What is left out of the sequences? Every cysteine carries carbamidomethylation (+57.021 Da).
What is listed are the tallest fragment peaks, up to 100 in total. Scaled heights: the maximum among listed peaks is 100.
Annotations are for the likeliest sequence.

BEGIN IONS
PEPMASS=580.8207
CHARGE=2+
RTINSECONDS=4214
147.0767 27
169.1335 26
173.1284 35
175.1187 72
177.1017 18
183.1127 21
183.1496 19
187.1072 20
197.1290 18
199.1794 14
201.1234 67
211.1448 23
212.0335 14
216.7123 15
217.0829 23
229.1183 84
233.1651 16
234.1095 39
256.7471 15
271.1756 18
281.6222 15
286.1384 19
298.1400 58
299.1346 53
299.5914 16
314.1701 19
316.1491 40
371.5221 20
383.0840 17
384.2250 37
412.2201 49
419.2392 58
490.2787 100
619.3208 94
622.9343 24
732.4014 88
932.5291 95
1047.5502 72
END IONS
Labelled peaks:
175.1187 y1
419.2392 y3
490.2787 y4
619.3208 y5
732.4014 y6
932.5291 y8
1047.5502 y9
229.1183 b2
316.1491 b3
271.1756 y2-NH3
298.1400 b3-H2O
201.1234 a2
314.1701 LEA internal
Candidates, best first:
1. IDSLLEAMIR: 99%
PTMs: none
Intensity explained: 59%
Cleavages seen: 8 of 9
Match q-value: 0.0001
From protein: Sterigmatocystin biosynthesis P450 monooxygenase stcS (MMYC01_206571, A0A175VWC9)
Protein positions: 254-263
Taxon: Madurella mycetomatis
Precursor neutral mass: 1159.627 Da

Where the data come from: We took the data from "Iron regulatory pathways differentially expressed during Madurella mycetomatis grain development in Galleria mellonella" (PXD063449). Organism of origin: Madurella mycetomatis. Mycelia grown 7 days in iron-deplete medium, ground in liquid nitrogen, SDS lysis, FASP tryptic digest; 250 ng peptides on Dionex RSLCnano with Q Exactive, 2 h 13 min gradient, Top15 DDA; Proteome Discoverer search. Conditions of this sample: strain: MM55; material: mycelia; treatment: iron limitation; time: 7 days; medium: iron-deplete yeast nitrogen base with glucose and glutamine, pH 6.5; extract: SDS lysate, FASP tryptic digest. The digesting enzyme was trypsin. MS/MS on Q Exactive, fragmentation by HCD.